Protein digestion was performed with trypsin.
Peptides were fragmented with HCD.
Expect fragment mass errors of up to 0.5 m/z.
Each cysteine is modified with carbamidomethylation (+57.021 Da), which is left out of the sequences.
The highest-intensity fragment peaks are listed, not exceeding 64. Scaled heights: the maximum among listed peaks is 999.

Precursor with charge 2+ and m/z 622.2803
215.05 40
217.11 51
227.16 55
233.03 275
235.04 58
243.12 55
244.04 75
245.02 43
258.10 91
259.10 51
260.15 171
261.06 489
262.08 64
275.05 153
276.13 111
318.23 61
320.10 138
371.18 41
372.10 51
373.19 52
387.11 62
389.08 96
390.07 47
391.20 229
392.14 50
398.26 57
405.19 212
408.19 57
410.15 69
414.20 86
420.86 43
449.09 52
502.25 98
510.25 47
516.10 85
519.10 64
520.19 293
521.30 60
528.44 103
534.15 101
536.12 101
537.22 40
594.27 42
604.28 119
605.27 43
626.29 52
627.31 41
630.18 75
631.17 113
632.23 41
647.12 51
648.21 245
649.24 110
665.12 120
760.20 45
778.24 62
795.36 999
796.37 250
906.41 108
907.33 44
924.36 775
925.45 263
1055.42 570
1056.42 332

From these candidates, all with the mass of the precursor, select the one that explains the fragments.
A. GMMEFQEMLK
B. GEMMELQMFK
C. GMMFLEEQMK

GMMEFQEMLK (A).

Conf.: confident
Marked peaks: y6 (795.36), y7 (924.36), y8 (1055.42), y8 isotope (1056.42), y4 (520.19), y7 isotope (925.45), y6 isotope (796.37), y5 (648.21), y3 (391.20), y2 (260.15), b3 (320.10), y5-NH3 (631.17), y5 isotope (649.24), y7-H2O (906.41), y8^2 (528.44), y4-H2O (502.25), y5-H2O (630.18), y6-NH3 (778.24), y4 isotope (521.30), y6^2 (398.26), y2-NH3 (243.12), b4 (449.09), y3-H2O (373.19), y3 isotope (392.14), y5-NH3 isotope (632.23)